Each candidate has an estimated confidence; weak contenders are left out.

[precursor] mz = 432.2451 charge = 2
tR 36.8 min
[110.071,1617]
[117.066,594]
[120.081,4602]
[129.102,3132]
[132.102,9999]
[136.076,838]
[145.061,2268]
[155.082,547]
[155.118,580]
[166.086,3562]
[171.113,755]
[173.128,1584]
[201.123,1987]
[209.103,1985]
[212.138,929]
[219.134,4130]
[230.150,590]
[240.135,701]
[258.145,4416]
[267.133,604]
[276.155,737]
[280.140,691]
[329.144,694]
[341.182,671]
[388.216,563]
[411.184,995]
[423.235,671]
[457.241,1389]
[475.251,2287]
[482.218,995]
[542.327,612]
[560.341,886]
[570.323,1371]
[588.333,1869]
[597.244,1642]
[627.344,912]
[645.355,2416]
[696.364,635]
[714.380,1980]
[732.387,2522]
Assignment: KTSASIGSL (prob. 99%)
Elemental formula: C36H66N10O14 | Bonds covered: 6 of 8 | Protein match: Myelin proteolipid protein (PLP1, P60201) | Taxon: Homo sapiens
Explained peaks: 132.102 y1, 258.145 y3-H2O, 219.134 y2, 732.387 b8, 645.355 b7, 475.251 b5, 145.061 internal GS, 201.123 y2-H2O, 714.380 b8-H2O, 588.333 b6, 457.241 b5-H2O, 570.323 b6-H2O, 212.138 b2-H2O, 627.344 b7-H2O, 560.341 a6, 171.113 internal IG, 276.155 y3, 423.235 p-H2O²⁺, 117.066 internal GS-CO, 230.150 b2, 388.216 b4

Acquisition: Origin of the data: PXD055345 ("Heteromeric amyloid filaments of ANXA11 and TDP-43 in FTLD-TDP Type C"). Origin (species): Homo sapiens. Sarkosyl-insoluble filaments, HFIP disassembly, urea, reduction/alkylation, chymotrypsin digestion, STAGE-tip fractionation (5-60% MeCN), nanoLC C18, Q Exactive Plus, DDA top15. Experimental condition: material: prefrontal cortex, sarkosyl-insoluble filament extract; clinical group: FTLD-TDP type C; extract: sarkosyl-insoluble, chymotrypsin digest; fraction: 1. Cleavage enzyme: chymotrypsin. Spectra were acquired by HCD fragmentation; the instrument was Q Exactive Plus.